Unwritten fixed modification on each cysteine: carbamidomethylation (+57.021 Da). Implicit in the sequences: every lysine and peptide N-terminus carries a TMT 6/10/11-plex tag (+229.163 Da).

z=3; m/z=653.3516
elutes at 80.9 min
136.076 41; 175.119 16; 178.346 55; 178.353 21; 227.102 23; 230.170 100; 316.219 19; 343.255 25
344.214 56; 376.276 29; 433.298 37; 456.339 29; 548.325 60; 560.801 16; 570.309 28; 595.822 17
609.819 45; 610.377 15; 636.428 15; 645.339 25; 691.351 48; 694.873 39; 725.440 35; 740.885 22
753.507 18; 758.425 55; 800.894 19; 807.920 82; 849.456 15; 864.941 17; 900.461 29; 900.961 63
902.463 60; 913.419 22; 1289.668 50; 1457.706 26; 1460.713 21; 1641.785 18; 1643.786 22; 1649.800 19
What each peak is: none made
Putative peptide: unassigned
Observed mass: 1957.033 Da

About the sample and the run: Organisms in this study: Homo sapiens and Mus musculus. Sample details: material: patient-derived xenograft tumor; clinical group: ER-positive breast cancer; fraction: 04. The sample was digested using trypsin. For these measurements the instrument was LTQ Orbitrap and fragmentation was done by HCD.